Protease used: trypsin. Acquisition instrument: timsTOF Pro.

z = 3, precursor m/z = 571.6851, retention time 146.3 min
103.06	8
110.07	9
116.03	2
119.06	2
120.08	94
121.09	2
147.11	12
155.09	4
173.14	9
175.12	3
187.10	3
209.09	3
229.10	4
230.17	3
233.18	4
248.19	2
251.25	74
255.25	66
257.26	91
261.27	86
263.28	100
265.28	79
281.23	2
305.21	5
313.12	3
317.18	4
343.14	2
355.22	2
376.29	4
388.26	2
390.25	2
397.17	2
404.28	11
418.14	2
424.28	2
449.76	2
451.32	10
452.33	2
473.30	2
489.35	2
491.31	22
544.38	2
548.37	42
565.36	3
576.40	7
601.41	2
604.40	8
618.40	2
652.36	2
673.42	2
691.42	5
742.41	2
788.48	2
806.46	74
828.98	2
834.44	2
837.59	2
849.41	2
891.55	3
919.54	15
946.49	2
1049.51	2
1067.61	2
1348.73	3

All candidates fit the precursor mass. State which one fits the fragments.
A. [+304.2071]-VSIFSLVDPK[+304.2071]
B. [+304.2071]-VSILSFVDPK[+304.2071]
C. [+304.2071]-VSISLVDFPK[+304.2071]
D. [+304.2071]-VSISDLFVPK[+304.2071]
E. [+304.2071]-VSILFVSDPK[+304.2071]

Answer D: [+304.2071]-VSISDLFVPK[+304.2071]. Per candidate, the matched b and y ions number 5 for A, 5 for B, 6 for C, 8 for D and 5 for E.

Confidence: 99%
Interpreted peaks: 451.32 = y1+ | 548.37 = y2+ | 404.28 = b1+ | 491.31 = b2+ | 604.40 = b3+ | 691.42 = b4+ | 806.46 = b5+ | 919.54 = b6+ | 473.30 = b2-H2O+ | 673.42 = b4-H2O+ | 376.29 = a1+ | 576.40 = a3+ | 120.08 = imm F | 305.21 = cleaved tag | 121.09 = imm F iso1